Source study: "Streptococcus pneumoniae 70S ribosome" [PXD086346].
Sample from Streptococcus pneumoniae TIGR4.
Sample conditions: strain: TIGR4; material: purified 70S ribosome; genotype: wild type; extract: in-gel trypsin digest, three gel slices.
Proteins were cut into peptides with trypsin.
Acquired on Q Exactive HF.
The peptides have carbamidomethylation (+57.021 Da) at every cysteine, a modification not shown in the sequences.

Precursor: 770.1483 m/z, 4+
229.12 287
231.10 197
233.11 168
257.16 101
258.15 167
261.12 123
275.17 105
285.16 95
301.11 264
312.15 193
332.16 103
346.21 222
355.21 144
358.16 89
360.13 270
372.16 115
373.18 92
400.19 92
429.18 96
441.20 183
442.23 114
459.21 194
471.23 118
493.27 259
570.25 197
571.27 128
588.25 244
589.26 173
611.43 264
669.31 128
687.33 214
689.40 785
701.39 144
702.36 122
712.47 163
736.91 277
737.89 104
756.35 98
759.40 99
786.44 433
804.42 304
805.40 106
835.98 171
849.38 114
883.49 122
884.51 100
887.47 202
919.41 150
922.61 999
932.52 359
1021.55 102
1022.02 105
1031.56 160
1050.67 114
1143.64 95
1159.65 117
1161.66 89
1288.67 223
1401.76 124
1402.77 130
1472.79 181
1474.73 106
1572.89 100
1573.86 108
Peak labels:
| m/z | ion |
|---|---|
| 229.12 | b2 |
| 231.10 | int. TE |
| 257.16 | y2-H2O |
| 258.15 | y2-NH3 |
| 275.17 | y2 |
| 285.16 | int. GQV |
| 301.11 | int. DGQ |
| 312.15 | b3-H2O |
| 346.21 | y3 |
| 358.16 | int. EEV |
| 441.20 | b4-H2O |
| 459.21 | b4 |
| 493.27 | y4 |
| 588.25 | b5 |
| 669.31 | b6-H2O |
| 687.33 | b6 |
| 689.40 | y6 |
| 701.39 | y12²⁺ |
| 736.91 | y13²⁺ |
| 786.44 | y14²⁺ |
| 804.42 | y7 |
| 835.98 | y15²⁺ |
| 919.41 | b8-H2O |
| 932.52 | y8 |
| 1021.55 | y19²⁺ |
| 1159.65 | y10 |
| 1288.67 | y11 |
| 1401.76 | y12 |
| 1402.77 | y12 iso1 |
| 1472.79 | y13 |
Candidate sequences:
* DLTEEVYSVADGQVVALEQVKDPVFAQK	99%
PTMs: none
Formula: C137H217N33O47
Calculated mass: 3076.5605 Da
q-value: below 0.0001
Residues whose order the peaks leave open: D1-L2, T3-E4, Y7-V9, A10-Q13, Q19-V20, P23-V24, Q27-K28